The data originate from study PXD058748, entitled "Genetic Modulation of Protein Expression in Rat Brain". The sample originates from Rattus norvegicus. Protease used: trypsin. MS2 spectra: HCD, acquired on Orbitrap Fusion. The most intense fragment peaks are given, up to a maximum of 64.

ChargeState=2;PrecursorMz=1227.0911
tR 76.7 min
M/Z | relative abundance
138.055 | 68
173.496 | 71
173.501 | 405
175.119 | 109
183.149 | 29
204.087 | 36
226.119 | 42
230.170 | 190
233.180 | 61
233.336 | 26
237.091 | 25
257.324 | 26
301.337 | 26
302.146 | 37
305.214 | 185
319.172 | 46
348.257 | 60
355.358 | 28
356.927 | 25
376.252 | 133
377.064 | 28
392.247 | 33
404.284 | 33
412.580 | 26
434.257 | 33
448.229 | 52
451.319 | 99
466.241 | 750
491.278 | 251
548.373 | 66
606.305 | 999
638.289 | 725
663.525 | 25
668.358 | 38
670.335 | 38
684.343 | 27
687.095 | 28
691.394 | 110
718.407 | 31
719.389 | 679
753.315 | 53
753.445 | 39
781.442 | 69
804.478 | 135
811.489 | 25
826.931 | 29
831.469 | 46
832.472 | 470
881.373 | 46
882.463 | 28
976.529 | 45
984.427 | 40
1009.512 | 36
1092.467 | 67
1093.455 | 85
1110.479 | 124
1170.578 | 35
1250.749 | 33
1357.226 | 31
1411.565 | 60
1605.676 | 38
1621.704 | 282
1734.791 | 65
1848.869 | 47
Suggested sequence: [TMTpro]-ADDLLPLGEDQTQDGDFGSR
Confidence: 0.99
Mass error: -0.1 ppm | Share of listed intensity explained: 72% | Cleavages seen: 13 of 19 | Source protein: U4/U6.U5 tri-snRNP-associated protein 1 (Sart1, Q5XIW8) | Order not fixed by the main ion series: P6-L7, G8-D10, Q11-T12, G15-D16, G18-S19
Interpreted peaks:
ion	m/z
y1	175.12
y3-NH3	302.15
cleaved tag	305.21
y3	319.17
a1	348.26
b1	376.25
y4-H2O	448.23
y4	466.24
b2	491.28
b3	606.31
y6	638.29
a4	691.39
b4	719.39
y7	753.32
a5	804.48
b5	832.47
y8	881.37
y10-H2O	1092.47
y10-NH3	1093.46
y10	1110.48
y13	1411.57
y15	1621.70
y16	1734.79